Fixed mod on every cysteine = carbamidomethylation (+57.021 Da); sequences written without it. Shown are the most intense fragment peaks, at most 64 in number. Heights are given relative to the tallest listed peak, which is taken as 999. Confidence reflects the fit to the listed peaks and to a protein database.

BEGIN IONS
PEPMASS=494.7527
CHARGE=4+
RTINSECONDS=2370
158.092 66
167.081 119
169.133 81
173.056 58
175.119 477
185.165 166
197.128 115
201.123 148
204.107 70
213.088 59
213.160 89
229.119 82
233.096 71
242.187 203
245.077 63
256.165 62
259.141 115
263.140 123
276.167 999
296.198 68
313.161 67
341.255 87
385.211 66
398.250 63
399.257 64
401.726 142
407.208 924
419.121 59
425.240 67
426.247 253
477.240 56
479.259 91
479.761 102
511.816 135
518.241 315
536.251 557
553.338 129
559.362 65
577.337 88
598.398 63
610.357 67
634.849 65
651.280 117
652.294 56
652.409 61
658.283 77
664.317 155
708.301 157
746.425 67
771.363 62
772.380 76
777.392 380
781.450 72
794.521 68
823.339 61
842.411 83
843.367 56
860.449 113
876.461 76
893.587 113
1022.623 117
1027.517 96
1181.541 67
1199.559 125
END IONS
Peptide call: IKVEKPVVEMDGDEMTR [0.99]
Modifications: none
Bonds covered: 13 of 16
Taxon: Mus musculus
Peak annotations: y2 276.167, y3 407.208, y4 536.251, y1 175.119, y4-H2O 518.241, b2 242.187, y6 708.301, internal VE-CO 201.123, b9^2 511.816, y5 651.280, b9 1022.623, internal PV 197.128, y2-NH3 259.141, b8 893.587, b10^2 577.337, b3 341.255, b15-NH3^2 842.411, internal VE 229.119, internal PV-CO 169.133, internal MT 233.096, y3^2 204.107, b7 794.521, internal PVV 296.198, internal PVVE 425.240, y1-NH3 158.092, b11^2 634.849, b5 598.398, internal DE 245.077, y7 823.339, internal MDGD 419.121, internal DG 173.056

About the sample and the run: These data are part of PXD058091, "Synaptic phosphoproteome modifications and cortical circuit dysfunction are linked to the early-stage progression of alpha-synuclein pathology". The biological material was derived from Mus musculus. Sample details: strain: C57; material: sensorimotor cortex homogenate; treatment: alpha-synuclein preformed fibrils; time: 3 months post-injection; extract: phosphopeptide enrichment (PolyMAC). The enzyme used for digestion was trypsin. The spectra come from Orbitrap Fusion Lumos, and fragmentation was by HCD.